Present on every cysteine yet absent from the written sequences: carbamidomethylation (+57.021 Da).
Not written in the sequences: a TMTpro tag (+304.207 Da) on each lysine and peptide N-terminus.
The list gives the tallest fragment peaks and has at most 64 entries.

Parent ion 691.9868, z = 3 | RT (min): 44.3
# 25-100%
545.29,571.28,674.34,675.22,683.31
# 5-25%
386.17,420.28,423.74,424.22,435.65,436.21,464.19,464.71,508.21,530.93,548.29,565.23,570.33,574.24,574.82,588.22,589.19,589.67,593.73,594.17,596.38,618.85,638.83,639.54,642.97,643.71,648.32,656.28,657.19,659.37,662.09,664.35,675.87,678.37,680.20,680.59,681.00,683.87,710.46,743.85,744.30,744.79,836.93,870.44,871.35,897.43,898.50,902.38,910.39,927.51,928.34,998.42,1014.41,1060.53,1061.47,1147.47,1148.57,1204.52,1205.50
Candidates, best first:
1) GAYGEDYSGPNADGGSPR: good, 90%
Share of listed intensity explained: 32%
Bonds covered: 7 of 17
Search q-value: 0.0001
Taxon: Streptomyces formicae
Precursor neutral mass: 2072.939 Da
Residues whose order the peaks leave open: G1-Y3, G4-D6, P10-N11, D13-R18
Assignments:
571.28 → y6-17
464.19 → y10^2
508.21 → y11^2
588.22 → y6
897.43 → b6
927.51 → y10
870.44 → y9
596.38 → b3
1147.47 → b8
898.50 → b6 isotope
743.85 → b12^2
1014.41 → y11
589.67 → y12^2
435.65 → y9^2
871.35 → y9 isotope
659.37 → y7
1060.53 → b7
928.34 → y10 isotope
1204.52 → b9
1148.57 → b8 isotope
570.33 → y6-18

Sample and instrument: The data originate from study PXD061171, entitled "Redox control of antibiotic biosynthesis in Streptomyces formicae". The material is from Streptomyces formicae. Sample details: material: whole-cell biomass; medium: SFM agar; time: 5 days growth. The sample was digested using trypsin. Instrument = Orbitrap Eclipse; fragmentation = CID. Fragment m/z values are accurate only to about 0.5.